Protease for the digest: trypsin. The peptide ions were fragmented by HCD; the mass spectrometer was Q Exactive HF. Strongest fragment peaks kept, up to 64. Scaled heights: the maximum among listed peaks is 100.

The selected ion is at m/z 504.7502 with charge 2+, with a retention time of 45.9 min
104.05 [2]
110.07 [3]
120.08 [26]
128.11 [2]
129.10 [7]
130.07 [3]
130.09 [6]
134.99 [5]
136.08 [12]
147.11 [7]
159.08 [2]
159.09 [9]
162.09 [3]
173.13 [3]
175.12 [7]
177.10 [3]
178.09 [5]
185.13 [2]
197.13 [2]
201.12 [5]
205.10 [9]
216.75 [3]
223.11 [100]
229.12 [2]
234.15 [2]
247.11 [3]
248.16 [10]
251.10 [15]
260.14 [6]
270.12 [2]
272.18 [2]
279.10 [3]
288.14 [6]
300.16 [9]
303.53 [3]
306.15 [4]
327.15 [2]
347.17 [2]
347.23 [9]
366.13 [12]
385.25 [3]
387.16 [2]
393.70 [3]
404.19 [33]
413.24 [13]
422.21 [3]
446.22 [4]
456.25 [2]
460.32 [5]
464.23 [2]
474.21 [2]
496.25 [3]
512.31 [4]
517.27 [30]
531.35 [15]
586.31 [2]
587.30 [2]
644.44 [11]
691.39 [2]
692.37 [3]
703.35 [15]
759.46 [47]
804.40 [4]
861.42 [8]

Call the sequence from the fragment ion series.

Precursor m/z = 504.7502, charge = 2+, neutral mass = 1007.486 Da.

y series from the C-terminal end, starting value H2O + H+ (19.018):
y1 175.12: +156.10 = R
y3 347.17: +172.05 = a mass that would fit D + G
y4 404.19: +57.02 = G
y5 517.27: +113.08 = L/I
y6 703.35: +186.08 = W
y7 804.40: +101.05 = T
y8 861.42: +57.02 = G
From the last y ion to the intact peptide (MH+): 147.07 = F

From a start of one proton (1.007), the b ions read from the N-terminal end:
b2 205.10: +204.09 = a mass that would fit F + G
b3 306.15: +101.05 = T

Partial sequence: FGTWLG[172.05]R. Leu and Ile weigh the same, so both are written L.

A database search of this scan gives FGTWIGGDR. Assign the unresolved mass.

GD accounts for the 172.05 gap (calc. 172.048).
Its calculated mass is 1007.482 Da, and the precursor gives 1007.486.

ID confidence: 99%
Peak annotations:
ion	m/z
imm F	120.08
imm W	159.09
y1	175.12
a2	177.10
b2	205.10
b3-18	288.14
b3	306.15
y3	347.17
y4-17	387.16
y7-18(2+)	393.70
y4	404.19
y8-18(2+)	422.21
b4-18	474.21
y5	517.27
b5-18	587.30
y6	703.35
y7	804.40
y8	861.42
Probable second peptide in the scan: SYDIALVTK [z=2] - y1 147.11, y2 248.16, b2 251.10, y3 347.23, b3 366.13, y4 460.32, y5 531.35, y6 644.44, y7 759.46